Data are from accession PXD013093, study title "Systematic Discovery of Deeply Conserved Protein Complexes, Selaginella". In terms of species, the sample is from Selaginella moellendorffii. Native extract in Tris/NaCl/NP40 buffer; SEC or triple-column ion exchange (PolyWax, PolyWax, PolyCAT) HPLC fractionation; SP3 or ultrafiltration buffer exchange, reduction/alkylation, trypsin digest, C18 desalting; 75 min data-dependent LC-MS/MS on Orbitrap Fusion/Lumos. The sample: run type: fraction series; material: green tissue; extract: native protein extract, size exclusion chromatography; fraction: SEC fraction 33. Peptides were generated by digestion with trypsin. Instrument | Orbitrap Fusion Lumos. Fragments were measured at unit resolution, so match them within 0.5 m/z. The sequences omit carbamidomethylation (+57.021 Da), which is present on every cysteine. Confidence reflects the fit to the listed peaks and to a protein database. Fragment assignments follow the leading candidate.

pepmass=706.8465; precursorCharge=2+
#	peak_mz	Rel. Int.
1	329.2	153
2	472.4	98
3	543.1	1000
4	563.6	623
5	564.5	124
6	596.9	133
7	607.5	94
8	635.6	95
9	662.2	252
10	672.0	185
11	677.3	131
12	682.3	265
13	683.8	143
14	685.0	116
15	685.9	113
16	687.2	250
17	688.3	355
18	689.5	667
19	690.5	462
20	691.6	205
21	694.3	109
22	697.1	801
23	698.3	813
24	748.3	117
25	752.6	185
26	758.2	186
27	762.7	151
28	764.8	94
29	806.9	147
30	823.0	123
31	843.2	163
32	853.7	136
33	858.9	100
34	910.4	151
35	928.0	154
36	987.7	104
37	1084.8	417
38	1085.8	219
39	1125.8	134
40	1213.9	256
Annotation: 329.2 (b3); 543.1 (y10²⁺); 607.5 (y11²⁺); 635.6 (b6-NH3); 698.3 (precursor-H2O²⁺); 987.7 (y9); 1084.8 (y10); 1085.8 (y10+i); 1213.9 (y11)
Top hit: AQEPPEMGLLDGR
Confidence: 90%
Competing matches: none
Modified residues: none; Chemical formula: C59H97N17O21S; Calculated mass: 1411.6766 Da; Matched intensity: 31%; Protein match: Thylakoid lumenal 17.9 kDa protein, chloroplastic (SELMODRAFT_405808, D8QZS1); Residues: 31-43; Organism: Selaginella moellendorffii; Measured neutral mass: 1411.678 Da; Stretches of unproven order: A1-Q2, P5-R13